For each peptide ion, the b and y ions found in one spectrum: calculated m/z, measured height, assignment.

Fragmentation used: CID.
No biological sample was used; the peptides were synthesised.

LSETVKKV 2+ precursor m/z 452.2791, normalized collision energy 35
peak(395.737, 100) "y7++"
peak(703.435, 62) "y6"
peak(574.392, 51) "y5"
peak(393.740, 44) "b7++"
peak(790.467, 38) "y7"
peak(374.276, 31) "y3"
peak(201.123, 30) "b2"
peak(352.221, 30) "y6++"
peak(246.181, 23) "y2"
peak(786.472, 18) "b7"
peak(473.345, 14) "y4"
peak(431.214, 13) "b4"
peak(530.282, 11) "b5"
peak(330.166, 5) "b3"
peak(658.377, 5) "b6"
peak(329.692, 4) "b6++"
peak(287.700, 3) "y5++"

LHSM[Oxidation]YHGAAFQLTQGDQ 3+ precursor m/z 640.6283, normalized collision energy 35
peak(887.404, 100) "b16++"
peak(686.827, 63) "b12++"
peak(801.380, 61) "b14++"
peak(737.351, 36) "b13++"
peak(829.891, 25) "b15++"
peak(630.285, 18) "b11++"
peak(548.231, 16) "y5"
peak(566.256, 10) "b10++"
peak(447.183, 9) "y4"
peak(319.125, 6) "y3"
peak(492.721, 5) "b9++"
peak(661.315, 5) "y6"
peak(789.374, 4) "y7"
peak(262.103, 3) "y2"
peak(842.361, 3) "b7"
peak(835.367, 1) "y15++"
peak(936.442, 1) "y8"

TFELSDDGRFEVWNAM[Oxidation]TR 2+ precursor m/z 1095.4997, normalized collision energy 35
peak(691.835, 100) "y11++"
peak(749.349, 62) "y12++"
peak(906.920, 38) "y15++"
peak(1021.458, 25) "b9"
peak(1297.570, 25) "b11"
peak(893.430, 12) "y7"
peak(1022.472, 12) "y8"
peak(1396.638, 12) "b12"

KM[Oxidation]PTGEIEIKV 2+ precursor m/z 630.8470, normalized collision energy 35
peak(985.556, 100) "y9"
peak(1015.513, 68) "b9"
peak(902.429, 51) "b8"
peak(566.800, 45) "y10++"
peak(1132.592, 21) "y10"
peak(359.265, 20) "y3"
peak(601.392, 15) "y5"
peak(276.138, 14) "b2"
peak(246.181, 13) "y2"
peak(572.308, 11) "b10++"
peak(387.197, 10) "b7++"
peak(773.386, 8) "b7"
peak(508.260, 7) "b9++"
peak(660.302, 7) "b6"
peak(451.718, 6) "b8++"
peak(787.456, 6) "y7"
peak(888.504, 6) "y8"
peak(488.308, 4) "y4"
peak(493.282, 4) "y9++"
peak(474.238, 3) "b4"
peak(531.260, 3) "b5"
peak(730.435, 3) "y6"

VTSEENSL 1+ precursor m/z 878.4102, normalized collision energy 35
peak(747.316, 100) "b7"
peak(660.284, 92) "b6"
peak(678.294, 46) "y6"
peak(546.241, 43) "b5"
peak(591.262, 13) "y5"
peak(462.219, 12) "y4"
peak(779.342, 10) "y7"
peak(417.198, 7) "b4"
peak(333.177, 4) "y3"

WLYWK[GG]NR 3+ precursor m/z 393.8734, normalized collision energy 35
peak(440.725, 100) "y5++"
peak(289.162, 39) "y2"
peak(497.267, 39) "y6++"
peak(300.171, 24) "b2"
peak(359.193, 23) "y4++"
peak(531.300, 17) "y3"
peak(266.154, 16) "y3++"
peak(446.229, 13) "b5++"
peak(175.119, 6) "y1"
peak(463.234, 6) "b3"
peak(649.313, 5) "b4"
peak(503.251, 4) "b6++"
peak(717.379, 4) "y4"

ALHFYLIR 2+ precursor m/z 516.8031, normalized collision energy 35
peak(424.742, 100) "y6++"
peak(711.419, 30) "y5"
peak(564.350, 13) "y4"
peak(322.187, 12) "b3"
peak(848.478, 7) "y6"
peak(481.285, 5) "y7++"
peak(469.256, 4) "b4"
peak(288.203, 3) "y2"
peak(401.287, 2) "y3"
peak(632.319, 2) "b5"
peak(745.403, 2) "b6"
peak(858.487, 2) "b7"
peak(175.119, 1) "y1"

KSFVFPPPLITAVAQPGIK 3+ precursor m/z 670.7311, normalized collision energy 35
peak(712.435, 100) "y7"
peak(613.367, 97) "y6"
peak(932.540, 86) "b18++"
peak(734.932, 79) "b14++"
peak(649.879, 76) "b12++"
peak(699.413, 76) "b13++"
peak(542.330, 72) "y5"
peak(614.360, 72) "b11++"
peak(798.961, 70) "b15++"
peak(609.340, 66) "b5"
peak(414.271, 53) "y4"
peak(941.545, 51) "y18++"
peak(884.520, 50) "y9"
peak(875.998, 41) "b17++"
peak(783.472, 29) "y8"
peak(563.837, 22) "b10++"
peak(900.498, 20) "b8"
peak(462.271, 17) "b4"
peak(1013.582, 14) "b9"
peak(442.764, 13) "y9++"
peak(604.374, 12) "y12++"
peak(392.240, 11) "y8++"
peak(1126.666, 11) "b10"
peak(555.848, 9) "y11++"
peak(450.753, 8) "b8++"
peak(847.487, 8) "b16++"
peak(898.029, 8) "y17++"
peak(499.306, 7) "y10++"
peak(507.295, 7) "b9++"
peak(701.427, 7) "y14++"
peak(706.392, 7) "b6"
peak(774.961, 7) "y15++"
peak(824.495, 7) "y16++"
peak(260.197, 5) "y2"
peak(356.721, 5) "y7++"
peak(803.445, 5) "b7"
peak(317.218, 4) "y3"
peak(353.700, 4) "b6++"
peak(363.203, 4) "b3"
peak(402.226, 4) "b7++"
peak(997.604, 4) "y10"
peak(231.639, 3) "b4++"
peak(307.187, 1) "y6++"

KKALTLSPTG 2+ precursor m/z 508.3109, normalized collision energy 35
peak(742.482, 100) "b7"
peak(274.140, 64) "y3"
peak(470.795, 62) "b9++"
peak(655.450, 51) "b6"
peak(361.172, 33) "y4"
peak(441.318, 30) "b4"
peak(420.271, 18) "b8++"
peak(542.366, 15) "b5"
peak(575.304, 13) "y6"
peak(887.520, 8) "y9"
peak(257.197, 7) "b2"
peak(474.256, 7) "y5"
peak(688.388, 7) "y7"
peak(177.087, 5) "y2"
peak(371.745, 5) "b7++"
peak(444.263, 5) "y9++"
peak(328.234, 3) "b3"
peak(759.425, 3) "y8"
peak(839.535, 3) "b8"

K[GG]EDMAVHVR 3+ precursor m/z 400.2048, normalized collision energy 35
peak(356.700, 100) "y6++"
peak(411.246, 45) "y3"
peak(487.215, 27) "b3"
peak(206.127, 25) "y3++"
peak(414.213, 21) "y7++"
peak(274.187, 18) "y2"
peak(510.315, 18) "y4"
peak(689.292, 17) "b5"
peak(255.661, 13) "y4++"
peak(463.213, 10) "b7++"
peak(478.735, 10) "y8++"
peak(581.352, 9) "y5"
peak(175.119, 8) "y1"
peak(291.180, 7) "y5++"
peak(618.255, 6) "b4"
peak(372.188, 5) "b2"
peak(788.361, 5) "b6"
peak(345.150, 3) "b5++"
peak(512.748, 3) "b8++"
peak(712.392, 2) "y6"
peak(827.419, 2) "y7"
peak(956.462, 2) "y8"

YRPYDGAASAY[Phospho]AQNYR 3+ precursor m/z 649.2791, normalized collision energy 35
peak(526.743, 100) "b10++"
peak(894.351, 99) "y6"
peak(747.806, 36) "b13++"
peak(483.197, 30) "y7++"
peak(447.709, 29) "b8++"
peak(491.225, 28) "b9++"
peak(683.775, 26) "y12++"
peak(580.288, 24) "b4"
peak(452.225, 23) "y3"
peak(804.828, 21) "b14++"
peak(823.373, 18) "b7"
peak(886.359, 18) "b15++"
peak(338.182, 17) "y2"
peak(965.388, 16) "y7"
peak(562.232, 14) "y9++"
peak(1052.420, 14) "y8"
peak(981.442, 10) "b9"
peak(412.190, 7) "b7++"
peak(695.315, 6) "b5"
peak(813.833, 6) "y14++"
peak(320.172, 5) "b2"
peak(626.261, 3) "y11++"
peak(651.321, 3) "y5"
peak(891.883, 3) "y15++"
peak(597.751, 2) "y10++"
peak(752.336, 2) "b6"
peak(1123.457, 2) "y9"
peak(326.164, 1) "y5++"

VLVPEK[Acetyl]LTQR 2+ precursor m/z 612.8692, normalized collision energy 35
peak(457.259, 100) "y7++"
peak(913.510, 82) "y7"
peak(506.793, 33) "y8++"
peak(312.228, 16) "b3"
peak(213.160, 15) "b2"
peak(1012.579, 10) "y8"
peak(404.225, 3) "y3"
peak(517.309, 2) "y4"
peak(821.513, 2) "b7"
peak(303.178, 1) "y2"
peak(563.335, 1) "y9++"
peak(922.561, 1) "b8"
peak(1050.619, 1) "b9"

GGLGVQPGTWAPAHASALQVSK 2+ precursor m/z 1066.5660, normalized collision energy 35
peak(1620.849, 100) "y16"
peak(1108.611, 69) "y11"
peak(810.928, 45) "y16++"
peak(1179.648, 38) "y12"
peak(1024.521, 19) "b11"
peak(1365.727, 19) "y13"
peak(767.405, 18) "b9"
peak(953.484, 15) "b10"
peak(732.425, 12) "y7"
peak(940.521, 12) "y9"
peak(953.003, 12) "y19++"
peak(949.997, 11) "b20++"
peak(1400.707, 10) "b15"
peak(803.462, 9) "y8"
peak(1329.670, 9) "b14"
peak(874.958, 8) "y17++"
peak(1009.545, 8) "y20++"
peak(1671.860, 8) "b18"
peak(1466.775, 7) "y14"
peak(1523.797, 7) "y15"
peak(384.224, 5) "b5"
peak(924.492, 5) "y18++"
peak(993.513, 5) "b21++"
peak(1038.055, 5) "y21++"
peak(461.272, 4) "y4"
peak(512.283, 4) "b6"
peak(574.356, 4) "y5"
peak(1011.558, 4) "y10"
peak(1487.739, 4) "b16"
peak(1558.776, 4) "b17"
peak(1799.919, 4) "b19"
peak(733.891, 3) "y14++"
peak(744.373, 3) "b16++"
peak(779.892, 3) "b17++"
peak(836.434, 3) "b18++"
peak(900.463, 3) "b19++"
peak(590.328, 2) "y12++"
peak(645.393, 2) "y6"
peak(666.357, 2) "b8"
peak(700.857, 2) "b15++"
peak(1192.611, 2) "b13"
peak(1748.908, 2) "y17"
peak(1898.987, 2) "b20"
peak(333.213, 1) "y3"
peak(609.336, 1) "b7"
peak(665.339, 1) "b14++"
peak(683.367, 1) "y13++"
peak(762.402, 1) "y15++"
peak(1121.574, 1) "b12"

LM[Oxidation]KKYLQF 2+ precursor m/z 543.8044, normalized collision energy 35
peak(461.265, 100) "b7++"
peak(826.482, 71) "y6"
peak(487.262, 49) "y7++"
peak(793.464, 33) "b6"
peak(698.387, 27) "y5"
peak(261.127, 21) "b2"
peak(517.317, 13) "b4"
peak(680.380, 13) "b5"
peak(294.145, 12) "y2"
peak(413.745, 11) "y6++"
peak(921.523, 9) "b7"
peak(407.229, 8) "y3"
peak(166.086, 7) "y1"
peak(397.236, 7) "b6++"
peak(389.222, 6) "b3"
peak(570.292, 4) "y4"
peak(340.694, 2) "b5++"
peak(259.162, 1) "b4++"
peak(973.518, 1) "y7"